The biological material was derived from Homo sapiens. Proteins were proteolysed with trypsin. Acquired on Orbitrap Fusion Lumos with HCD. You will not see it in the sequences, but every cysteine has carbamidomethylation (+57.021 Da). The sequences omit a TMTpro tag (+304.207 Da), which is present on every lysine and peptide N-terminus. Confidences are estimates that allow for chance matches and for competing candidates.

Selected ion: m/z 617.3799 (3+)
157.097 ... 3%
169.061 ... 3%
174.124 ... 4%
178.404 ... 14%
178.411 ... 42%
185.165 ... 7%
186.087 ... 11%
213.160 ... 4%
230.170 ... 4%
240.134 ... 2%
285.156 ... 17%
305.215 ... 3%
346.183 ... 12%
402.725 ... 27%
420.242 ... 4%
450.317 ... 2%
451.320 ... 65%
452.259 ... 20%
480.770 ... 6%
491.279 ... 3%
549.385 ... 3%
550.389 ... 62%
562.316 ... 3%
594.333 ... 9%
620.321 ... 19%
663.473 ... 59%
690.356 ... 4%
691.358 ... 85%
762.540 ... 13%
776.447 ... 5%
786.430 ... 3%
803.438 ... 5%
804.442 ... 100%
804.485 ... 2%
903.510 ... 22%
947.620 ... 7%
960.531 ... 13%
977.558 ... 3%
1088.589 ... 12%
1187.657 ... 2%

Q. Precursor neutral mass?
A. 1849.118 Da; that is (m/z − 1.00728) times 3.

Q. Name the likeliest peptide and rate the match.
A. DAEALVGQVLVK (99%)

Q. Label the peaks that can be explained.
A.
ion	m/z
y1	451.320
y2	550.389
y3	663.473
y4	762.540
y6	947.620
b1	420.242
b2	491.279
b3	620.321
b4	691.358
b5	804.442
b6	903.510
b7	960.531
b8	1088.589
b9	1187.657
b5-H2O	786.430
a5	776.447
internal-VG	157.097
internal-LV-CO	185.165
internal-GQ	186.087
internal-LV	213.160
internal-VGQ	285.156
cleaved tag	305.215